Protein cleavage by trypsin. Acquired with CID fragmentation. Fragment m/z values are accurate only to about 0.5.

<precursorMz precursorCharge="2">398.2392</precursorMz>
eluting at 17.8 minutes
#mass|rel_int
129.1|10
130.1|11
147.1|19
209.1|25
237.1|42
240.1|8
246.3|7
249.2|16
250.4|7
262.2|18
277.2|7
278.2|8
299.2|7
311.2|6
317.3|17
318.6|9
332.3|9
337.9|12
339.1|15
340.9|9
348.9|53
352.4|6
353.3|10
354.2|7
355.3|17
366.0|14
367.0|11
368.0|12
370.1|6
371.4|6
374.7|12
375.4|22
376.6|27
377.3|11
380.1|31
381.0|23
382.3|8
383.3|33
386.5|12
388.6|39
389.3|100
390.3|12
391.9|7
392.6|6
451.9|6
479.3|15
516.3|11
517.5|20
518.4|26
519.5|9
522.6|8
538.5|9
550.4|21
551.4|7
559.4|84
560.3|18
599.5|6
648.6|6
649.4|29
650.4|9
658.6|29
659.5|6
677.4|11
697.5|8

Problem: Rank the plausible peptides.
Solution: HVLEAVK, 98%

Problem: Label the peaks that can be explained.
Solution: y1 at 147.1 | y2 at 246.3 | y3 at 317.3 | y5 at 559.4 | y6 at 658.6 | b2 at 237.1 | b4 at 479.3 | b5 at 550.4 | b6 at 649.4 | y1-H2O at 129.1 | y3-H2O at 299.2 | b3-H2O at 332.3 | a2 at 209.1 | prec-H2O++ at 389.3 | b5 isotope at 551.4 | y5 isotope at 560.3 | b6 isotope at 650.4 | y6 isotope at 659.5

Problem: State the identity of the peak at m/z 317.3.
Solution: The annotation at m/z 317.3 is y3, which stands for the last 3 residues (AVK), charge 1+.